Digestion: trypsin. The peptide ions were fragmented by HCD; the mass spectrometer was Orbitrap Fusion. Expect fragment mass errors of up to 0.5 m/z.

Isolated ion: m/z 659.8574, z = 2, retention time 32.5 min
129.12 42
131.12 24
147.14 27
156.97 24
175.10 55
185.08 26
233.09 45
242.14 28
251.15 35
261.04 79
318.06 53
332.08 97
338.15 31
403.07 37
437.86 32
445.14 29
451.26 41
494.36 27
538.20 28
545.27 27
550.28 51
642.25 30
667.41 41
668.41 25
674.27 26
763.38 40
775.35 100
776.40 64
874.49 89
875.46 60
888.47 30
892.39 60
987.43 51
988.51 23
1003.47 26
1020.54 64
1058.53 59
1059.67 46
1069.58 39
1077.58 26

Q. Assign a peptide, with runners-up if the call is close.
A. MEALVTELKER
Match probability: 0.99

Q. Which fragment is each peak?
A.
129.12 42 none
131.12 24 none
147.14 27 none
156.97 24 y1-H2O+
175.10 55 y1+
185.08 26 none
233.09 45 a2+
242.14 28 none
251.15 35 none
261.04 79 b2+
318.06 53 none
332.08 97 b3+
338.15 31 y5++
403.07 37 none
437.86 32 y7++
445.14 29 b4+
451.26 41 none
494.36 27 y8++
538.20 28 none
545.27 27 y4+
550.28 51 none
642.25 30 none
667.41 41 none
668.41 25 none
674.27 26 y5+
763.38 40 none
775.35 100 y6+
776.40 64 y6+ 13C
874.49 89 y7+
875.46 60 y7+ 13C
888.47 30 none
892.39 60 none
987.43 51 y8+
988.51 23 y8+ 13C
1003.47 26 none
1020.54 64 none
1058.53 59 y9+
1059.67 46 y9+ 13C
1069.58 39 none
1077.58 26 none

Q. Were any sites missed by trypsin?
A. 1, on the C-terminal side of K9.

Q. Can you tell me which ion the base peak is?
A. Peak at m/z 775.35, assigned y6+: the last 6 residues (TELKER), charge 1+.

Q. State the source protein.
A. Methylcrotonoyl-CoA carboxylase beta chain, mitochondrial (mccc2.S, A2VD97), residues 48 to 58 (other genes whose proteins hold it: 1).